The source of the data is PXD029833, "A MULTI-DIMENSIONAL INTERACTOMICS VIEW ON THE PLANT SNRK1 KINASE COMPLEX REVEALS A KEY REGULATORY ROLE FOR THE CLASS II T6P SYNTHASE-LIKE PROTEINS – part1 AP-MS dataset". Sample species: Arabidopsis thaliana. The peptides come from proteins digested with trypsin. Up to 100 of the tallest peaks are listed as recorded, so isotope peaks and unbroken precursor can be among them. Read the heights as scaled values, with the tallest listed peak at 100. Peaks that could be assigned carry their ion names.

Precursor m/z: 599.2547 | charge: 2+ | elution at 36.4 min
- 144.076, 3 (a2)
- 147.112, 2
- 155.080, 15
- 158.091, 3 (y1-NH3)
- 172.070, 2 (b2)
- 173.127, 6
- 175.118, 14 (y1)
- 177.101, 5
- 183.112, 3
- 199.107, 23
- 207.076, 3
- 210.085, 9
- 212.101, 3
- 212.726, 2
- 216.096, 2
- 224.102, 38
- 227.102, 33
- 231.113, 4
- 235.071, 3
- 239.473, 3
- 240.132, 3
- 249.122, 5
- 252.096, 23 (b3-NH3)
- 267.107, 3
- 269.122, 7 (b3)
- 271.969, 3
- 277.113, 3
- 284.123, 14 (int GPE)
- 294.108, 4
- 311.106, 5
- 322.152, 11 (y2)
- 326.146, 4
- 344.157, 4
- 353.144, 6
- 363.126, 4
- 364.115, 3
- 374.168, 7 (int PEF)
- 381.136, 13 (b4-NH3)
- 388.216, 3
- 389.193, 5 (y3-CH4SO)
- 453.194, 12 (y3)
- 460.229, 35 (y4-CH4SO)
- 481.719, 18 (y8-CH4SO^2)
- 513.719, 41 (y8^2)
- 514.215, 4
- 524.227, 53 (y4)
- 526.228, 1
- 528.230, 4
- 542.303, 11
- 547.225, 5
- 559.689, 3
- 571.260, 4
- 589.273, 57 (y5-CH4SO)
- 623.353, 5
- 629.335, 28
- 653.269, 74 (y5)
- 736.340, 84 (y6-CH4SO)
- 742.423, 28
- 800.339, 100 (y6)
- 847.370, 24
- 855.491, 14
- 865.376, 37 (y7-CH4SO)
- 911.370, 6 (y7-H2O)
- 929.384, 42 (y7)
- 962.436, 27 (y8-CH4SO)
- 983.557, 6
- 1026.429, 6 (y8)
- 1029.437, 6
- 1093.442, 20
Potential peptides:
1. NGPEFEAMM(+15.99)R [95%]
Mods: oxidation on M9
Formula: C49H76N14O17S2
Precursor error: -0.5 ppm
Share of listed intensity explained: 65%
Bond coverage: 8 of 9
Observed mass: 1196.495 Da
Residues the ladder does not order: N1-G2